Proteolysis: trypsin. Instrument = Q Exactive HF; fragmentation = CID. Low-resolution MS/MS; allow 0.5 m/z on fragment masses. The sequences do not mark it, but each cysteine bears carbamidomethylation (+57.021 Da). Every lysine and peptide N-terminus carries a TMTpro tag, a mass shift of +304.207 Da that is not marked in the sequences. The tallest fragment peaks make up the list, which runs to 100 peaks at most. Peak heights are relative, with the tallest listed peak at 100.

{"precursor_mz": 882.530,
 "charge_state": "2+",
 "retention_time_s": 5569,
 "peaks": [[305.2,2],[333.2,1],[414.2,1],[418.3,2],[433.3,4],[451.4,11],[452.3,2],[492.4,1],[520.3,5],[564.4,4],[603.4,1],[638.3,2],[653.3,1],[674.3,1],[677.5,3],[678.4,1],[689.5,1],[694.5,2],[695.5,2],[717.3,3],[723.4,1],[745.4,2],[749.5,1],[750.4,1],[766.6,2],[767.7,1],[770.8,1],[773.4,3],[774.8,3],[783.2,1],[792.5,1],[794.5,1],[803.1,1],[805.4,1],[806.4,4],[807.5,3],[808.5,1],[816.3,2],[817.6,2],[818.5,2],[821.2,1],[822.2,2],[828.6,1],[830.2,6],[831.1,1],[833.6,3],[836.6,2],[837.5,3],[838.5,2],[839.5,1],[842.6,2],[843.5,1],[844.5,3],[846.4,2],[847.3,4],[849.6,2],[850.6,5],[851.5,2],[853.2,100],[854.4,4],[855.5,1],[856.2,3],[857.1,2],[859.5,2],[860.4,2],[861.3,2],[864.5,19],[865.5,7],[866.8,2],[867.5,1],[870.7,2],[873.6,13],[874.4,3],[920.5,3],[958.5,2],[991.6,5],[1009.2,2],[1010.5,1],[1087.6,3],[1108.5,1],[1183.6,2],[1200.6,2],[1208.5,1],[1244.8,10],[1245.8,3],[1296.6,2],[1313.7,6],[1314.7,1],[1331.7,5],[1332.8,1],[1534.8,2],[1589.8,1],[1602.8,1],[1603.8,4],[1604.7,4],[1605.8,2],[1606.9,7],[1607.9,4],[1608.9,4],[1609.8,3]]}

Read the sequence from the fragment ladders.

Precursor neutral mass is 1763.045 Da (m/z 882.530, charge state 2+).

For the y series, read from the C-terminus and start from water plus a proton (19.018):
y1 451.4: +432.4 = K(+304.21)
y2 564.4: +113.0 = L/I
y3 677.5: +113.1 = L/I
y4 806.4: +128.9 = E
y6 991.6: +185.2 = a gap (could be A + N, or G + Q, in either order)
y(n) 1244.8: +253.2 = a gap (could be P + R, in either order)
y(n) 1331.7: +86.9 = S
From the final y ion to the full peptide (MH+): 432.4 = Q with the terminal +304.21

The b ions, taken from the N-terminus, build up from a proton (1.007):
b1 433.3: +432.3 = Q with the terminal +304.21
b2 520.3: +87.0 = S
b(n) 773.4: +253.1 = a gap (could be P + R, in either order)
b(n) 844.5: +71.1 = A
b(n) 958.5: +114.0 = N
b(n) 1087.6: +129.1 = E
b(n) 1200.6: +113.0 = L/I
b(n) 1313.7: +113.1 = L/I
Final b -> MH+ less water: 432.3 = K(+304.21)

What the steps support is QS[253.1]ANELLK; they leave the rest open. Leu and Ile weigh the same, so both are written L.

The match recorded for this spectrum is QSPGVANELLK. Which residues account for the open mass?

Gap 253.1 -> PGV (253.143)
The peptide's calculated mass is 1763.044 Da.

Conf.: 0.99
Peaks accounted for: 451.4 is y1, 564.4 is y2, 677.5 is y3, 806.4 is y4, 991.6 is y6, 1244.8 is y9, 1331.7 is y10, 433.3 is b1, 520.3 is b2, 773.4 is b5, 844.5 is b6, 958.5 is b7, 1087.6 is b8, 1200.6 is b9, 1313.7 is b10, 1183.6 is b9-NH3, 1296.6 is b10-NH3, 873.6 is parent-H2O^2+, 452.3 is y1 M+1, 678.4 is y3 M+1, 1245.8 is y9 M+1, 1332.8 is y10 M+1